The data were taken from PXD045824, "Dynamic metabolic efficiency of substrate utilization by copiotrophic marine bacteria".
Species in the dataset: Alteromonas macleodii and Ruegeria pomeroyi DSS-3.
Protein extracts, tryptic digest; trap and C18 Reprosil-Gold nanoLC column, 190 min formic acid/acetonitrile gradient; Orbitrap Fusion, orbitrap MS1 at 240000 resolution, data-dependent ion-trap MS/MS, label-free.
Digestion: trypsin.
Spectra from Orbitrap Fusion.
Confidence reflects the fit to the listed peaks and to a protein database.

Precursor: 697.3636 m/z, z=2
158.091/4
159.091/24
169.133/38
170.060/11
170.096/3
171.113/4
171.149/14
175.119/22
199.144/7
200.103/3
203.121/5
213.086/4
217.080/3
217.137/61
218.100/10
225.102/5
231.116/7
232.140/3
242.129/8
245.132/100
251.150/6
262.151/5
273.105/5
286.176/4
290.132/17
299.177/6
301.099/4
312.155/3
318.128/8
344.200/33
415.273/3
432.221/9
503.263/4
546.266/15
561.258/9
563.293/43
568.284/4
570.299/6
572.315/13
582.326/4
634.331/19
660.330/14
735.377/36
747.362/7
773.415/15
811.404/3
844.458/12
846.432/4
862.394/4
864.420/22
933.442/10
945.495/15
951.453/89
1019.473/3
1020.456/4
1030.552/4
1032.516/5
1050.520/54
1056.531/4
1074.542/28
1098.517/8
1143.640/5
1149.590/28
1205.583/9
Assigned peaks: 175.119 (y1) | 262.151 (y2) | 563.293 (y5) | 634.331 (y6) | 735.377 (y7) | 864.420 (y8) | 951.453 (y9) | 1050.520 (y10) | 1149.590 (y11) | 245.132 (b2) | 344.200 (b3) | 158.091 (y1-NH3) | 546.266 (y5-NH3) | 933.442 (y9-H2O) | 1032.516 (y10-H2O) | 217.137 (a2) | 171.149 (internal VV-CO) | 199.144 (internal VV) | 203.121 (internal MV-CO) | 217.080 (internal SE) | 231.116 (internal MV) | 286.176 (internal VVS) | 318.128 (internal SET)
Rank 1: LMVVSETAPGFSR
Confidence in the match: very strong, 99%
Not ruled out: none in contention
Molecular formula: C61H100N16O19S; Theoretical neutral mass: 1392.7071 Da; Error: +4.0 ppm; Explained intensity: 63%; Organism: Ruegeria pomeroyi; Stretches of unproven order: L1-M2, P9-F11